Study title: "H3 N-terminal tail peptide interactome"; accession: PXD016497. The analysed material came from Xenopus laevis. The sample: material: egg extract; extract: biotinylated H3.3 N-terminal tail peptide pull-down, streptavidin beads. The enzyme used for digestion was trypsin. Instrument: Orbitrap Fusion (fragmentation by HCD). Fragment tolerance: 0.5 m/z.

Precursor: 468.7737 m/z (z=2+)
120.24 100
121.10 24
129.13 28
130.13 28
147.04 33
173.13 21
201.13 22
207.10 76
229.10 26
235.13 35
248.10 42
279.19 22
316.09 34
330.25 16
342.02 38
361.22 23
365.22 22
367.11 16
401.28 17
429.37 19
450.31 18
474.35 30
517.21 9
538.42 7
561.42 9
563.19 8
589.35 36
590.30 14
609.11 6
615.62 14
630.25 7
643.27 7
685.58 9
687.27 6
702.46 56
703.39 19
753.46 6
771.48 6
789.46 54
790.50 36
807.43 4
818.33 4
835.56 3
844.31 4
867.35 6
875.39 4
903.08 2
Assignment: FSIDLLTK, probability 99%
Elemental formula: C44H73N9O13
Monoisotopic mass: 935.5328 Da
Mass error: +0.1 ppm
Explained intensity: 48%
Bonds covered: 7 of 7
Organism: Xenopus laevis
Measured neutral mass: 935.533 Da
Stretches of unproven order: none
Matched peaks:
y1-H2O	129.13
y1-NH3	130.13
y1	147.04
a2	207.10
b2	235.13
y2	248.10
b3-H2O	330.25
y3	361.22
y4	474.35
y5	589.35
y5 M+1	590.30
y6	702.46
y6 M+1	703.39
y7-H2O	771.48
y7	789.46